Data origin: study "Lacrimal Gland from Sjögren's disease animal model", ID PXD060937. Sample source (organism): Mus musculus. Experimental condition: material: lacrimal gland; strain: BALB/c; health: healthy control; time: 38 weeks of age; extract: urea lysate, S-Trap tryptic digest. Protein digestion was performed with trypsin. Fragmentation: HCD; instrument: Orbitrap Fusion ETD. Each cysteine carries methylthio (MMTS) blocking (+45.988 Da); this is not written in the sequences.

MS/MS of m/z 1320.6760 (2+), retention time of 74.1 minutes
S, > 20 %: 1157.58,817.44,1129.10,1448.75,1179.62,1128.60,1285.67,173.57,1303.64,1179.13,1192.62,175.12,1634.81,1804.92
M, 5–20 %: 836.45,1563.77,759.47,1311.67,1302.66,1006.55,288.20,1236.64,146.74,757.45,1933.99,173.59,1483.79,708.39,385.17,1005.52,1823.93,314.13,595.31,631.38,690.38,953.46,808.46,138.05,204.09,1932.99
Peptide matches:
1. APDTPLLQGIADYKPQDGETIELR - high
Modifications: none; Elemental formula: C116H186N30O40; Intensity explained: 81%; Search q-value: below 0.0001; From protein: Transcobalamin-2 (Tcn2, O88968); Precursor neutral mass: 2639.337 Da
Peak assignments:
ion	m/z
y1 +R	175.12
y2 +L	288.20
y5 +TIE	631.38
y7 +GE	817.44
y10 +PQD	1157.58
y11 +K	1285.67
y12 +Y	1448.75
y13 +D	1563.77
y14 +A	1634.81
y16 +GI	1804.92
y17 +Q	1932.99
y20++ +PLL	1128.60
y21++ +T	1179.13
y22++ +D	1236.64
b4	385.17
b6 +PL	595.31
b7 +L	708.39
b8 +Q	836.45
b10 +GI	1006.55
b12 +AD	1192.62
b14 +YK	1483.79
b17 +PQD	1823.93
b7-H2O	690.38
a8	808.46
p-H2O++	1311.67
int. PDT	314.13
y20++ 13C	1129.10
y21++ 13C	1179.62
y17 13C	1933.99